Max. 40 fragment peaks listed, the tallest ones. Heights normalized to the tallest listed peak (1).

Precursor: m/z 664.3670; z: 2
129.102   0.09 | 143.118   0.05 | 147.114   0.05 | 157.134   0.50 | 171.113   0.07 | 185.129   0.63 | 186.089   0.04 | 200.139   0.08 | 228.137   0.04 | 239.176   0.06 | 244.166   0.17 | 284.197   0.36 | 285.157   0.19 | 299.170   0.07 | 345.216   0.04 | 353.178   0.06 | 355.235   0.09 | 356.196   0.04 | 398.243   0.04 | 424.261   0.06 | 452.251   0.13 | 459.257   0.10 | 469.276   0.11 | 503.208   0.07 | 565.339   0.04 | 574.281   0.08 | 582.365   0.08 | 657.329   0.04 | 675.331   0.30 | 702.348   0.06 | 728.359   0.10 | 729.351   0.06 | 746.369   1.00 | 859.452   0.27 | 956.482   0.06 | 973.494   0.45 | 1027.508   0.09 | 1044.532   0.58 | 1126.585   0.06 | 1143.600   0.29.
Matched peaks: 147.11 = y1 +K | 244.17 = y2 +P | 345.22 = y3 +T | 459.26 = y4 +N | 574.28 = y5 +D | 675.33 = y6 +T | 746.37 = y7 +A | 859.45 = y8 +I | 973.49 = y9 +N | 1044.53 = y10 +A | 1143.60 = y11 +V | 185.13 = b2 +AI | 284.20 = b3 +V | 355.24 = b4 +A | 469.28 = b5 +N | 582.37 = b6 +I | 129.10 = y1-H2O | 728.36 = y7-H2O | 1027.51 = y10-NH3 | 452.25 = b5-NH3 | 565.34 = b6-NH3 | 157.13 = a2 | 143.12 = internal VA-CO | 171.11 = internal VA | 186.09 = internal AN | 285.16 = internal VAN | 299.17 = internal ANI | 398.24 = internal IVAN
Rank 1: AIVANIATDNTPK
Certainty: 0.99
Error: +3.9 ppm
Matched intensity: 90%
Cleavages seen: 11 of 12
Measured neutral mass: 1326.719 Da
Cleavage: one end was not made by the enzyme
Order taken from the database: A1-I2

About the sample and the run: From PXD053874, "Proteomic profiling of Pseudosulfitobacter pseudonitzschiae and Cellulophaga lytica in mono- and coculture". Species in the dataset: Cellulophaga lytica and Pseudosulfitobacter pseudonitzschiae. Conditions of this sample: material: cells from agar colonies; medium: RMAR agar (1.2% agar). The enzyme used for digestion was trypsin. Spectra from Orbitrap Exploris 480, fragmentation method HCD.